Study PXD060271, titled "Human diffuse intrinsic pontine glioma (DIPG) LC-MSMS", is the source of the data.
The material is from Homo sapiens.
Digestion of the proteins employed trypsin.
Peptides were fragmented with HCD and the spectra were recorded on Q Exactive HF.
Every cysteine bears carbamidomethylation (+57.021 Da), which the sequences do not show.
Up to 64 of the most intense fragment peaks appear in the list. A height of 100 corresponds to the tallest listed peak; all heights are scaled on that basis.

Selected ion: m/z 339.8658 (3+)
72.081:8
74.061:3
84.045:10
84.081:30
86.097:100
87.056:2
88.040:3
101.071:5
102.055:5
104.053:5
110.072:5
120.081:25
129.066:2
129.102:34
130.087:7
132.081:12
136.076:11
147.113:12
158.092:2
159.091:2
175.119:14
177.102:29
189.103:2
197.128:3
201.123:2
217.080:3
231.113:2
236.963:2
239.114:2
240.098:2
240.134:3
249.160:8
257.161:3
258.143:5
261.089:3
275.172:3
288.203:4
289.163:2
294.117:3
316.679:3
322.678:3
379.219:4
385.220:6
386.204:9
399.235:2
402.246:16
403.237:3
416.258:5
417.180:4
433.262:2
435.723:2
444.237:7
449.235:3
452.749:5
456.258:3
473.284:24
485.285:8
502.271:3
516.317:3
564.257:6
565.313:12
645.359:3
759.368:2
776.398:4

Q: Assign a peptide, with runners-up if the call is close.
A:
* IKMELQQK (prob. 99%)

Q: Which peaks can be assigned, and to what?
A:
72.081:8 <n/a>
74.061:3 <y1^2+>
84.045:10 <Imm-E-H2O>
84.081:30 <Imm-K-NH3>
86.097:100 <Imm-L/I>
87.056:2 <n/a>
88.040:3 <n/a>
101.071:5 <Imm-Q>
102.055:5 <Imm-E>
104.053:5 <Imm-M>
110.072:5 <n/a>
120.081:25 <n/a>
129.066:2 <n/a>
129.102:34 <y1-H2O>
130.087:7 <y1-NH3>
132.081:12 <n/a>
136.076:11 <n/a>
147.113:12 <y1>
158.092:2 <n/a>
159.091:2 <n/a>
175.119:14 <n/a>
177.102:29 <n/a>
189.103:2 <n/a>
197.128:3 <n/a>
201.123:2 <n/a>
217.080:3 <n/a>
231.113:2 <n/a>
236.963:2 <n/a>
239.114:2 <n/a>
240.098:2 <n/a>
240.134:3 <n/a>
249.160:8 <n/a>
257.161:3 <y2-H2O>
258.143:5 <y2-NH3>
261.089:3 <n/a>
275.172:3 <y2>
288.203:4 <n/a>
289.163:2 <n/a>
294.117:3 <n/a>
316.679:3 <n/a>
322.678:3 <n/a>
379.219:4 <n/a>
385.220:6 <y3-H2O>
386.204:9 <y3-NH3>
399.235:2 <n/a>
402.246:16 <n/a>
403.237:3 <y3>
416.258:5 <n/a>
417.180:4 <n/a>
433.262:2 <n/a>
435.723:2 <n/a>
444.237:7 <y7-NH3^2+>
449.235:3 <n/a>
452.749:5 <y7^2+>
456.258:3 <n/a>
473.284:24 <n/a>
485.285:8 <n/a>
502.271:3 <b4>
516.317:3 <y4>
564.257:6 <n/a>
565.313:12 <n/a>
645.359:3 <y5>
759.368:2 <y6-NH3>
776.398:4 <y6>

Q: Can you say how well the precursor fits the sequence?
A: The m/z calculates to 339.8636, so the error is +6.6 ppm.

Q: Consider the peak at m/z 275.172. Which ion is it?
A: The peak at m/z 275.172 is y2: the last 2 residues (QK), charge 1+.

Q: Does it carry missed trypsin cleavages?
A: 1, after K2.